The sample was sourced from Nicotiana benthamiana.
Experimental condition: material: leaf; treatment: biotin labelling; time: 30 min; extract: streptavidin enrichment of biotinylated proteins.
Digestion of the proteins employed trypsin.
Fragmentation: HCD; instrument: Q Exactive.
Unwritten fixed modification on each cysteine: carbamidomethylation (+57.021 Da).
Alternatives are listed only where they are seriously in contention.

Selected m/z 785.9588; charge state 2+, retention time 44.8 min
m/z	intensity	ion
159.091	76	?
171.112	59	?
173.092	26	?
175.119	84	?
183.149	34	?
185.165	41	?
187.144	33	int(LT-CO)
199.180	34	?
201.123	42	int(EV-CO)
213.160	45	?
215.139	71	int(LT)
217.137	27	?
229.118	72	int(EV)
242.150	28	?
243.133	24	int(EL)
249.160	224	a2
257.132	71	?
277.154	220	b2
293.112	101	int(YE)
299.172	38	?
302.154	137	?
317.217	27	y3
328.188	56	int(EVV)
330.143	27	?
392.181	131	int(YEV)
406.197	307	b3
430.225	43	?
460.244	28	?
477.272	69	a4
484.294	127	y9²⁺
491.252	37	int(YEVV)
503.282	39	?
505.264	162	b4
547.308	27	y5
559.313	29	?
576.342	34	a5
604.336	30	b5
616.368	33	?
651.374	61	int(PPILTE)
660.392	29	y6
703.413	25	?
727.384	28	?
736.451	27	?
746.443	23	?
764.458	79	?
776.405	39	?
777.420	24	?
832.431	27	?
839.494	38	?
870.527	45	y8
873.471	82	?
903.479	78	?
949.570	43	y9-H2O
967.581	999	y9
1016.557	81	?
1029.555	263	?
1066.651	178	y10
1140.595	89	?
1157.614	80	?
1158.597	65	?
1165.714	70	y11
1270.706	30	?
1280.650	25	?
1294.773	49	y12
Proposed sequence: LYEVVPPILTELGK 99%
Error: +0.8 ppm | Bonds covered: 8 of 13 | Measured neutral mass: 1569.903 Da | Residues whose order the peaks leave open: L1-Y2, P7-I8, T10-E11, L12-K14
Looks chimeric with: GLMLQGVEQLADAVK, charge 2, m/z 786.43; its peaks: b2 171.11, b3 302.15, y5 503.28, y6 616.37, y8 873.47, y10 1029.56, y11 1157.61, y12 1270.71